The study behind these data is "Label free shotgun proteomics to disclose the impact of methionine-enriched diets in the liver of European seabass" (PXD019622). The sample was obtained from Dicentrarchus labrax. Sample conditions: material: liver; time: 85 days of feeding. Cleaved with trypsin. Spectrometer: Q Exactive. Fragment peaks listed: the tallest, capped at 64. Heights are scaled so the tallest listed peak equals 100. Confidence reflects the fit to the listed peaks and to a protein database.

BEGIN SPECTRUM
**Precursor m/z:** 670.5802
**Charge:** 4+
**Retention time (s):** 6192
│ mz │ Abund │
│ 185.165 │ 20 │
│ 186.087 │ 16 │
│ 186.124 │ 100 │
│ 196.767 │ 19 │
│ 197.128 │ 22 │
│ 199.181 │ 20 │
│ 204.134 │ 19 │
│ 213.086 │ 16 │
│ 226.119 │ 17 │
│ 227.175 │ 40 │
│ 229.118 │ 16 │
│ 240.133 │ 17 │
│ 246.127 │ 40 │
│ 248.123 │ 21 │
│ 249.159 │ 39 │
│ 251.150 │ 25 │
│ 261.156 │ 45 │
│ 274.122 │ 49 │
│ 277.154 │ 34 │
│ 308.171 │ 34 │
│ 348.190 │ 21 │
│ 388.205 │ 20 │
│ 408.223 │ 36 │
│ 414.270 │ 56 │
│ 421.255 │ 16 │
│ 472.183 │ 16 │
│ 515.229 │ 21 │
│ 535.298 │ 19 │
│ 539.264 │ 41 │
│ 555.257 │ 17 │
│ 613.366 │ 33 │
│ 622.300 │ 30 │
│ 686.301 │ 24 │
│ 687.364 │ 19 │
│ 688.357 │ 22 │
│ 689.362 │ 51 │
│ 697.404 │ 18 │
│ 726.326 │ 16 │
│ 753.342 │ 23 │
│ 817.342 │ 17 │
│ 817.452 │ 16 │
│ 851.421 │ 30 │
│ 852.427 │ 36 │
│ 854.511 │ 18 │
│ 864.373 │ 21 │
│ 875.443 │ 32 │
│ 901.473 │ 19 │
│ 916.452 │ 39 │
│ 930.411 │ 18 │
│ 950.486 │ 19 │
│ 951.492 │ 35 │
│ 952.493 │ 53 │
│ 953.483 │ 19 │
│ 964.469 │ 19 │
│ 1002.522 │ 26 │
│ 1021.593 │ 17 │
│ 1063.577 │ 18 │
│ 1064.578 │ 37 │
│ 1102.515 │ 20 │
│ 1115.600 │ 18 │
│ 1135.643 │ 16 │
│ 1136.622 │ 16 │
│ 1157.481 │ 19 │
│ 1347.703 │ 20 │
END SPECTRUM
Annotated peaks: y2-H2O = 186.124, y2 = 204.134, y3 = 261.156, b4 = 388.205, y4 = 408.223, y5 = 539.264, y6-CH4SO = 622.300, y6 = 686.301, y7-CH4SO = 753.342, y7 = 817.342, b8 = 875.443, y10 = 1157.481
Candidate: AMGKPVQYIAVHINPDQMM(ox)MFGGK
Conf.: 0.65
Close rivals: AMGKPVQYIAVHINPDQMMM(ox)FGGK, 0.20; something unlisted, 0.15
The peaks do not settle the modification site.
Measured neutral mass: 2678.292 Da